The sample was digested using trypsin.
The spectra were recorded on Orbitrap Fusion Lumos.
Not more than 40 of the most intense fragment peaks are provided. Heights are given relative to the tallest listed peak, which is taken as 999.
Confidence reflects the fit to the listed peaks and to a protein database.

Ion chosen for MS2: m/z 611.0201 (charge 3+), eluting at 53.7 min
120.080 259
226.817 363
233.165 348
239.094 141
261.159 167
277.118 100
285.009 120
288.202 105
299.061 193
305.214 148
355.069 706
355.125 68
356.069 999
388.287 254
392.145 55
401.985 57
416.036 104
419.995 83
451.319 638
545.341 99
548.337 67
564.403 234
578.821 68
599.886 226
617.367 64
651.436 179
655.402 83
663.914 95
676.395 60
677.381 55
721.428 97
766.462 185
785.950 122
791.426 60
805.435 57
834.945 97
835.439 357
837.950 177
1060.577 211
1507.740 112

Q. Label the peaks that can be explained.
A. 451.319 is y1 +K[TMTpro] | 564.403 is y2 +I | 651.436 is y3 +S | 766.462 is y4 +D | 599.886 is y5(2+) +K[TMTpro] | 663.914 is y6(2+) +Q | 721.428 is y7(2+) +D | 785.950 is y8(2+) +E | 261.159 is b2 +LF | 655.402 is y6-NH3(2+) | 233.165 is a2 | 392.145 is int FED | 676.395 is int DQK[TMTpro] | 791.426 is int DQK[TMTpro]D | 805.435 is int EDQK[TMTpro] | 120.080 is immonium F | 305.214 is cleaved tag

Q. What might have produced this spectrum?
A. LFEDQK[TMTpro]DSIK[TMTpro] (very strong)

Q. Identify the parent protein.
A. Serine protein kinase (prkA, Q6MR70), residues 628 to 637.

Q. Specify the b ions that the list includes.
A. b2.